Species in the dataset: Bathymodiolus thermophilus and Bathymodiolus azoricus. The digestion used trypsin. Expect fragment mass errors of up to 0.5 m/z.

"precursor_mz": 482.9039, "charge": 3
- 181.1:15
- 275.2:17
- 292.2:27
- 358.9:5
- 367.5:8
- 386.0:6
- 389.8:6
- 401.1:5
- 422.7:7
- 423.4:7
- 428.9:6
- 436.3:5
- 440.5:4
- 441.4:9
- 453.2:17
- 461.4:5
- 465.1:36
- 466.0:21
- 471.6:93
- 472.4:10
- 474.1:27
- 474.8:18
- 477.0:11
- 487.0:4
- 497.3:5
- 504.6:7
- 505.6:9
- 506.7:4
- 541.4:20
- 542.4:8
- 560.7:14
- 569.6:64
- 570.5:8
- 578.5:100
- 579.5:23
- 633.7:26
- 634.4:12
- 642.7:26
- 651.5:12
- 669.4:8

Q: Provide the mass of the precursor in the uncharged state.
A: Computed: 1445.690 Da. Method: (m/z − 1.00728) × 3.

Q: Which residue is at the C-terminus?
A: Lysine, K.

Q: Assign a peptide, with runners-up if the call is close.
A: YQEQQTQTGVHK 0.99

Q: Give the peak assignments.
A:
mz,ion
275.2,b2-NH3 or b4 2+
292.2,b2
389.8,b6 2+
440.5,y4
541.4,y5
542.4,y5 iso1
569.6,y10-H2O 2+
578.5,y10 2+
642.7,y11 2+
669.4,y6

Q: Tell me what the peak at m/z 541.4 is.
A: m/z 541.4 represents y5, namely the last 5 residues (TGVHK), charge 1+.

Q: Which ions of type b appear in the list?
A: b2 and b6.

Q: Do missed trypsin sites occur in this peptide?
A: Zero missed sites.

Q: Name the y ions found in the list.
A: y4, y5, y6, y10 and y11.